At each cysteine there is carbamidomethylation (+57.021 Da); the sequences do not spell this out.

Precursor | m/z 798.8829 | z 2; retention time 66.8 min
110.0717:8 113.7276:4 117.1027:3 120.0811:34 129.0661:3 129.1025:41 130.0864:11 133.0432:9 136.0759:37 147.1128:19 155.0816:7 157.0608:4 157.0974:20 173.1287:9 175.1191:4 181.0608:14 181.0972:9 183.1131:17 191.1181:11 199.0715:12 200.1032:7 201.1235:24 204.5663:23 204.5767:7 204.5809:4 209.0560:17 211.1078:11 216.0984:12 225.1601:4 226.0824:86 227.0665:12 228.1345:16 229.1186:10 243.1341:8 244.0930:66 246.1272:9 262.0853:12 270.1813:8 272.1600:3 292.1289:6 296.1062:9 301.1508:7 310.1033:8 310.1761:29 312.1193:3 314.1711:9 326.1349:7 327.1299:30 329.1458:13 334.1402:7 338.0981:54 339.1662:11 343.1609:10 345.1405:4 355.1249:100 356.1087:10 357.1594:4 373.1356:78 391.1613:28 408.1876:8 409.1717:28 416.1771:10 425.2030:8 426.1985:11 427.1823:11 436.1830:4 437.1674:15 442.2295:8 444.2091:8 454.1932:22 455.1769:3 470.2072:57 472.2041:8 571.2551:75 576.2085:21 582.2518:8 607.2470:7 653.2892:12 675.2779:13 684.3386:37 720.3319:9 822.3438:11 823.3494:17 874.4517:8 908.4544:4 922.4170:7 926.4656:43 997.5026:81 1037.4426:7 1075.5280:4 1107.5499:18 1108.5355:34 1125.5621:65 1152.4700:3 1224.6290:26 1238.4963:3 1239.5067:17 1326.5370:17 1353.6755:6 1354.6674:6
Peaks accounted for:
147.1128,y1 +K
310.1761,y2 +Y
470.2072,y3 +C
571.2551,y4 +T
684.3386,y5 +L
926.4656,y7 +EL
997.5026,y8 +A
1125.5621,y9 +Q
1224.6290,y10 +V
1353.6755,y11 +E
244.0930,b2 +EN
373.1356,b3 +E
472.2041,b4 +V
129.1025,y1-H2O
130.0864,y1-NH3
908.4544,y7-H2O
1107.5499,y9-H2O
1108.5355,y9-NH3
226.0824,b2-H2O
227.0665,b2-NH3
355.1249,b3-H2O
356.1087,b3-NH3
454.1932,b4-H2O
455.1769,b4-NH3
582.2518,b5-H2O
653.2892,b6-H2O
216.0984,a2
345.1405,a3
444.2091,a4
200.1032,int(QA)
201.1235,int(EV-CO)
211.1078,int(EV-H2O)
228.1345,int(VQ)
229.1186,int(EV)
243.1341,int(EL)
262.0853,int(TC)
314.1711,int(AEL)
329.1458,int(QAE)
343.1609,int(NEV)
442.2295,int(QAEL)
133.0432,C(cam) immonium
136.0759,Y immonium
1354.6674,y11 13C
Sequence: ENEVQAELLTCYK (99%)
Modified residues: only the fixed ones; Chemical formula: C68H109N17O25S; Theoretical neutral mass: 1595.7501 Da; Bond coverage: 10 of 12; Measured neutral mass: 1595.751 Da; Order not fixed by the main ion series: E1-N2, E7-L8

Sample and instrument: Proteins were proteolysed with trypsin. Data were collected on Q Exactive.